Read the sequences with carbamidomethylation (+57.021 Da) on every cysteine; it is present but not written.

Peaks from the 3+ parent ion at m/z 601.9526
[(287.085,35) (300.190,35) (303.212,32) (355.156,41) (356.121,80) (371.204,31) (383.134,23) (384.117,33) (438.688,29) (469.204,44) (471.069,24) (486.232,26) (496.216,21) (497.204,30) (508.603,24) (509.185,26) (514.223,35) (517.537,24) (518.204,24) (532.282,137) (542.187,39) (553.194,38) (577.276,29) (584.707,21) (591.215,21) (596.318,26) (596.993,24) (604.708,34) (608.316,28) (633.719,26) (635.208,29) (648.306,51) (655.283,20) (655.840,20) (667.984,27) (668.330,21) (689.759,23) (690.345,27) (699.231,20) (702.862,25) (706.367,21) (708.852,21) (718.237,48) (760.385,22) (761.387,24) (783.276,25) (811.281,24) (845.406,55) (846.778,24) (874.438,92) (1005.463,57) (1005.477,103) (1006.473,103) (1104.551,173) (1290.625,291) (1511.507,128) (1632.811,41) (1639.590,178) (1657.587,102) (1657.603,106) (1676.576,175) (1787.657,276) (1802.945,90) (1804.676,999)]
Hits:
1. GGGDNIWVMNLDGGDKR (very high)
PTMs: none
Theoretical neutral mass: 1802.8370 Da
Bonds covered: 9 of 16
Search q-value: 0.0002
Source protein: TolB protein (CCNA_00115, A0A0H3C2S9)
Residues: 127-143
Species: Caulobacter vibrioides
Residues whose order the peaks leave open: D4-I6, L11-D12, G13-D15, K16-R17
Annotation: 303.212 (y2) | 383.134 (b5-H2O) | 384.117 (b5-NH3) | 486.232 (a6) | 496.216 (b6-H2O) | 497.204 (b6-NH3) | 514.223 (b6) | 532.282 (y5) | 760.385 (y7) | 845.406 (y15^2) | 874.438 (y8) | 1005.477 (y9) | 1006.473 (y9 iso1) | 1104.551 (y10) | 1290.625 (y11) | 1632.811 (y14)

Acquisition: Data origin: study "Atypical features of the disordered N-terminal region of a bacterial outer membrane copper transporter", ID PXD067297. Sampled organism(s): Caulobacter vibrioides NA1000. Experimental condition: strain: NA1000; medium: PYE. The proteins underwent trypsin digestion. MS used: timsTOF Pro.